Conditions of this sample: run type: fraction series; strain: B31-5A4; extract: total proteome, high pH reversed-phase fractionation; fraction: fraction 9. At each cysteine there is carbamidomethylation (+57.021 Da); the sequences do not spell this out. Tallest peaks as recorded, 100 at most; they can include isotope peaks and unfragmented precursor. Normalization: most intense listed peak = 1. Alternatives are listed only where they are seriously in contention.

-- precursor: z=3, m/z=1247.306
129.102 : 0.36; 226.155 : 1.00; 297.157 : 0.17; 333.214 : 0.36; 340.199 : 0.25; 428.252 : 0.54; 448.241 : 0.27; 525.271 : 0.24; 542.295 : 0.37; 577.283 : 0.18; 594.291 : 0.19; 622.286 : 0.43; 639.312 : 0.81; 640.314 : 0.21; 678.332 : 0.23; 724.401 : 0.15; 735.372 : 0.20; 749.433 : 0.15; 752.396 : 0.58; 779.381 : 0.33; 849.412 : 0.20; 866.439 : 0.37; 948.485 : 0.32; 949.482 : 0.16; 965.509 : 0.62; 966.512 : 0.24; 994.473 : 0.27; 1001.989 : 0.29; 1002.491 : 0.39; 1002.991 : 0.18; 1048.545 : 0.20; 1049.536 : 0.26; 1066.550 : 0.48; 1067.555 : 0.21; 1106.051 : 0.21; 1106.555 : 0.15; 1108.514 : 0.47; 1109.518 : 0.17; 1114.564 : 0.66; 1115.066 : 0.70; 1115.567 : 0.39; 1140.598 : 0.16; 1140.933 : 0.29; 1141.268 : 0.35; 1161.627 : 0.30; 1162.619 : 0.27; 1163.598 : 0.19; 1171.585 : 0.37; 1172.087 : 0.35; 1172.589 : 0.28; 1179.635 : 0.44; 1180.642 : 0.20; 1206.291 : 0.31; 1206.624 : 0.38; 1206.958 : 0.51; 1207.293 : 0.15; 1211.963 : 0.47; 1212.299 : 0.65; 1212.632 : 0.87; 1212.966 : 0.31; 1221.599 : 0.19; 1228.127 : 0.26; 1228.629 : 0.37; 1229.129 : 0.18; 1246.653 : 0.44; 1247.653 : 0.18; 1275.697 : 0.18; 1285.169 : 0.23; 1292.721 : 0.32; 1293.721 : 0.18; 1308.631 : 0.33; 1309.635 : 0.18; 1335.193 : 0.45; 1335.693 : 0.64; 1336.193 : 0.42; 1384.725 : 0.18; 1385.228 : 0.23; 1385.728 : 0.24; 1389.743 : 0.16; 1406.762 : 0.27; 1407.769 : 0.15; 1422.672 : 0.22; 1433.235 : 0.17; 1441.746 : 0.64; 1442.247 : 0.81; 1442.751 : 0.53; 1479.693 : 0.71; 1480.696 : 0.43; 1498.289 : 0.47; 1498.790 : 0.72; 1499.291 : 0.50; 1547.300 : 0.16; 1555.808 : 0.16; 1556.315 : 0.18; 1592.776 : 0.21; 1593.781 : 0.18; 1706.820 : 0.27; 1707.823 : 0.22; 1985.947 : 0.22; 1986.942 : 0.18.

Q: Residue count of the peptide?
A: The peptide has 34 residues.

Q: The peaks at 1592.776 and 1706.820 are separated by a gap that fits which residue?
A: Gap 114.044: asparagine (N), residue mass 114.043.

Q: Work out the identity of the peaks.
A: y3 333.214, y4 448.241, y5 577.283, y6 678.332, y7 779.381, y9 994.473, y10 1108.514, y11 1221.599, y12 1308.631, y13 1422.672, y14 1479.693, y15 1592.776, y16 1706.820, y19++ 1001.989, y21++ 1114.564, y22++ 1171.585, y23++ 1228.127, y25++ 1335.193, y26++ 1384.725, y27++ 1441.746, y28++ 1498.289, y1-H2O 129.102, y19-NH3 1985.947, y21-NH3++ 1106.051, y27-NH3++ 1433.235, int. PK 226.155, int. PAQ 297.157, int. NPK 340.199, int. INVT 428.252, y19++ iso1 1002.491, y19++ iso2 1002.991, y21-NH3++ iso1 1106.555, y10 iso1 1109.518, y21++ iso1 1115.066, y21++ iso2 1115.567, y22++ iso1 1172.087, y22++ iso2 1172.589, y23++ iso1 1228.629, y23++ iso2 1229.129, y12 iso1 1309.635, y25++ iso1 1335.693, y25++ iso2 1336.193, y26++ iso1 1385.228, y26++ iso2 1385.728, y27++ iso1 1442.247, y27++ iso2 1442.751, y14 iso1 1480.696, y28++ iso1 1498.790, y28++ iso2 1499.291, y15 iso1 1593.781, y16 iso1 1707.823, y19-NH3 iso1 1986.942

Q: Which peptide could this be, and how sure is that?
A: [Acetyl]-VDLM[Oxidation]NNINVTIINPKPAQNLGNSLNNTTTEDSVK
Chance of being right: 99%

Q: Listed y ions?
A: y3, y4, y5, y6, y7, y9, y10, y11, y12, y13, y14, y15, y16, y19, y21, y22, y23, y25, y26, y27 and y28.

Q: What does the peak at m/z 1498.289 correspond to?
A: The peak at m/z 1498.289 is assigned to y28++, which represents the last 28 residues (INVTIINPKPAQNLGNSLNNTTTEDSVK), charge 2+.